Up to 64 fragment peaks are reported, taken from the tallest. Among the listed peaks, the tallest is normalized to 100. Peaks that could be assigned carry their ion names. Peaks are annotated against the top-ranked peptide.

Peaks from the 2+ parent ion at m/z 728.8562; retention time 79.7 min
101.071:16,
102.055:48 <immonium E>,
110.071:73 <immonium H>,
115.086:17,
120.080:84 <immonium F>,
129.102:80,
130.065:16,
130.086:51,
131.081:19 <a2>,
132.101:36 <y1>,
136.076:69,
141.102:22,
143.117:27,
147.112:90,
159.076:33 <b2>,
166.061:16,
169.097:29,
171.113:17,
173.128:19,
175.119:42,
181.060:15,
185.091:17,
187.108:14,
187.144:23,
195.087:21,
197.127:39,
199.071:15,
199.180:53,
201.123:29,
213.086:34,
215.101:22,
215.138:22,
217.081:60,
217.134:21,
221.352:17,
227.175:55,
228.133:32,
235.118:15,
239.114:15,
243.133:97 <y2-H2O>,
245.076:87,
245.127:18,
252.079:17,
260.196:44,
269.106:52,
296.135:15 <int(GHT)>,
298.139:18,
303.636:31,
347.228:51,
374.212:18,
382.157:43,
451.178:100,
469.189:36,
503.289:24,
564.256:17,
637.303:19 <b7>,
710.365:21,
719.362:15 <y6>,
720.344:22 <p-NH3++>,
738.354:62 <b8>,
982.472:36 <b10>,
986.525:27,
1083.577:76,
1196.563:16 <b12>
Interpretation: ASGNLGHTPFVDEL - 85%; else another sequence or form - 15%
Elemental formula: C64H97N17O22 | Precursor mass error: -1.1 ppm | Matched intensity: 25% | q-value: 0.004 | From protein: Cytochrome b-c1 complex subunit 2, mitochondrial (UQCRC2, P22695) | Species: Homo sapiens | Peptide ends: one end was not made by the enzyme

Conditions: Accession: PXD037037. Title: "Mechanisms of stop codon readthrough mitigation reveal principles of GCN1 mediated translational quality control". Species listed for the study: Caenorhabditis elegans and Homo sapiens. The proteins had been digested by trypsin. MS instrument: Q Exactive HF | fragmentation: HCD.